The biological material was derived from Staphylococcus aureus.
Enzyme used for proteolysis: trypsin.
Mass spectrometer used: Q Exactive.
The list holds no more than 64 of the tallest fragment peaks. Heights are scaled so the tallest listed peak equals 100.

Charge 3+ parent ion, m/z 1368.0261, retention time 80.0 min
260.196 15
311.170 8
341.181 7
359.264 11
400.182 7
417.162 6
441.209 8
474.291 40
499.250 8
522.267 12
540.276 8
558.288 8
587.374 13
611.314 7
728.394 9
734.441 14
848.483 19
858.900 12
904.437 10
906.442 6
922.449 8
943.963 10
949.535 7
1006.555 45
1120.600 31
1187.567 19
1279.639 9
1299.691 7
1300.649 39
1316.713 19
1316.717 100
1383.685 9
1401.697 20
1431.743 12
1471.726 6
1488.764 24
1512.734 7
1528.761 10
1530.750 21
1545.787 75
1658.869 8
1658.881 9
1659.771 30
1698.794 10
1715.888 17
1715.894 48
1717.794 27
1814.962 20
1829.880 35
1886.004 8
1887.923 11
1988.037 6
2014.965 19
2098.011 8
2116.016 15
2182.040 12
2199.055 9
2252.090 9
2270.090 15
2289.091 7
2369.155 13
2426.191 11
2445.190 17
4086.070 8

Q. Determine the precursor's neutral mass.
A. The calculation (m/z − 1.00728) × 3 returns 4101.056 Da.

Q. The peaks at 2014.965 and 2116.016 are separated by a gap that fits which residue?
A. The residue mass of threonine (T) is 101.048, which matches the gap of 101.051.

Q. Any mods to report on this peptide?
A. No.

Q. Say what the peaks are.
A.
  260.196 y2
  311.170 int(PVN)
  341.181 b4-H2O
  359.264 y3
  417.162 int(TEEG)
  474.291 y4
  587.374 y5
  734.441 y6
  848.483 y7
  858.900 b16++
  904.437 b9-H2O
  906.442 b17-H2O++
  922.449 b9
  943.963 b18++
  949.535 y8
  1006.555 y9
  1120.600 y10
  1187.567 b11
  1299.691 y12-NH3
  1300.649 b12
  1316.717 y12
  1383.685 b13-H2O
  1401.697 b13
  1431.743 y13
  1471.726 y14-NH3
  1488.764 y14
  1512.734 b14-H2O
  1528.761 y15-NH3
  1530.750 b14
  1545.787 y15
  1658.869 y16
  1659.771 b15
  1698.794 b16-H2O
  1715.894 y17
  1814.962 y18
  1829.880 b17
  1886.004 y19
  2014.965 b19
  2098.011 b20-H2O
  2116.016 b20
  2199.055 b21-H2O
  2270.090 b22-H2O
  2369.155 b23-H2O
  2426.191 b24-H2O

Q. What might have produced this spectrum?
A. SGTLTYEAVHQLTEEGIGQTTAVGIGGDPVNGTNFIDVLK
How sure: 0.99

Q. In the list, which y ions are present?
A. y2, y3, y4, y5, y6, y7, y8, y9, y10, y12, y13, y14, y15, y16, y17, y18 and y19.

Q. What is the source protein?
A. Succinate--CoA ligase [ADP-forming] subunit alpha (sucD, P66866), residues 154 to 193.

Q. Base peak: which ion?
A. It is y12 at m/z 1316.717: the last 12 residues (PVNGTNFIDVLK), charge 1+.